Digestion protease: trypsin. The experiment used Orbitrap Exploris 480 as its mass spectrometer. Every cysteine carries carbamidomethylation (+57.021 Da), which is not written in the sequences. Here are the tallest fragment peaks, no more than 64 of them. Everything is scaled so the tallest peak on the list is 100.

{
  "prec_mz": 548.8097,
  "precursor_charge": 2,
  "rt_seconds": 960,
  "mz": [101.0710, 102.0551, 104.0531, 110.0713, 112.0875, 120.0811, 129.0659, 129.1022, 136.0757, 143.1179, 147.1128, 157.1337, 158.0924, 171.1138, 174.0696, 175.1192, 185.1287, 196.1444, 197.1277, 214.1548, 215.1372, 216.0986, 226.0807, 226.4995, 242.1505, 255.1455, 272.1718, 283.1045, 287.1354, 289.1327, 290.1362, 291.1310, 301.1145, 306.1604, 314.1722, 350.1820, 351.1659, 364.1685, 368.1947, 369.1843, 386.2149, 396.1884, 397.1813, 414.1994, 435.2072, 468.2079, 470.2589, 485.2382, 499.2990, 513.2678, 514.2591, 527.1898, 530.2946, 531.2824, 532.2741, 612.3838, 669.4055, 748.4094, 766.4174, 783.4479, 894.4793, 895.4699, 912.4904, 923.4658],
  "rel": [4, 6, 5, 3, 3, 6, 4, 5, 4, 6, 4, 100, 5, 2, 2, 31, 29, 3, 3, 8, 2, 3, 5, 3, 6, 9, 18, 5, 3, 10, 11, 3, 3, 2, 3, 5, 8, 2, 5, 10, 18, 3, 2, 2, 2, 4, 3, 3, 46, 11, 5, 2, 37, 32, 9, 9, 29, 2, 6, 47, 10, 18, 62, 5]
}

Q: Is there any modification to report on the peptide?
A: The answer is no.

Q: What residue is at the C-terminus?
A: Arginine (R)

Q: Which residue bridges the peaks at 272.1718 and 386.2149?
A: The residue mass of asparagine (N) is 114.0429, which matches the gap of 114.0431.

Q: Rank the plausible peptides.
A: AIENGIINPR (99%)

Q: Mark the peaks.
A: 102.06 = E immonium, 112.09 = R-NH3 immonium, 143.12 = internal GI-CO, 157.13 = a2, 158.09 = y1-NH3, 171.11 = internal GI, 175.12 = y1, 185.13 = b2, 255.15 = y2-NH3, 272.17 = y2, 283.10 = internal ENG-H2O, 301.11 = internal ENG, 314.17 = b3, 369.18 = y3-NH3, 386.21 = y3, 414.20 = internal IENG, 468.21 = b5-NH3, 485.24 = b5, 499.30 = y4, 612.38 = y5, 669.41 = y6, 766.42 = y7-NH3, 783.45 = y7, 894.48 = y8-H2O, 895.47 = y8-NH3, 912.49 = y8

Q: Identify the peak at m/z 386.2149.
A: Assignment for m/z 386.2149: y3, i.e. the last 3 residues (NPR), charge 1+.